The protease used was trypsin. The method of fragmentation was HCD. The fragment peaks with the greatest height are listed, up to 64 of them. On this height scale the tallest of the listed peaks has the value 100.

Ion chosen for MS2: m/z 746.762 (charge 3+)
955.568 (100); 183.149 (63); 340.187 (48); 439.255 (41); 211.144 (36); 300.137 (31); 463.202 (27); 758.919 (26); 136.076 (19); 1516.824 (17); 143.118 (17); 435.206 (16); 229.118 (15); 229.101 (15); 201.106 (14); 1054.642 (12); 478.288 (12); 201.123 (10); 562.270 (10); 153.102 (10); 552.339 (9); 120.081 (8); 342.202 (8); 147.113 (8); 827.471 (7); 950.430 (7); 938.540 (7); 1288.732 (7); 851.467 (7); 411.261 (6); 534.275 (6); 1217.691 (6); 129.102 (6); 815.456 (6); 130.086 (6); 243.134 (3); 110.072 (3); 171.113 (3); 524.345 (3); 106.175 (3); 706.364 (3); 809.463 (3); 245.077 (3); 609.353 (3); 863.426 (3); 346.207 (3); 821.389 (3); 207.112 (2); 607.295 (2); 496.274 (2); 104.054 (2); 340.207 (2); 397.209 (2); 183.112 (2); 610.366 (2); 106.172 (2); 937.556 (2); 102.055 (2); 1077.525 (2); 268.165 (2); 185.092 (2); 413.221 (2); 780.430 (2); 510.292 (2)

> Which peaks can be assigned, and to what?
102.06 = immonium E, 104.05 = immonium M, 129.10 = y1-H2O, 130.09 = y1-NH3, 136.08 = immonium Y, 143.12 = a2, 147.11 = y1, 153.10 = b2-H2O, 171.11 = b2, 268.17 = b3, 300.14 = int(PMA), 340.19 = int(PIE), 342.20 = int(IEV), 346.21 = y3, 413.22 = int(IPMA), 439.26 = int(PIEV), 463.20 = int(PMAY), 478.29 = y9++, 510.29 = b5, 552.34 = int(PIEVI), 562.27 = int(PMAYV), 609.35 = b6, 610.37 = int(PVSRAV), 758.92 = y14++, 815.46 = y15++, 937.56 = y9-H2O, 938.54 = y9-NH3, 955.57 = y9, 1054.64 = y10, 1217.69 = y11, 1288.73 = y12, 1516.82 = y14

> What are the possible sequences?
{"GIPIEVIPMAYVPVSRAVAQK": "firm, 99%"}

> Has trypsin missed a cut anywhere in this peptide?
missed=1; after R16.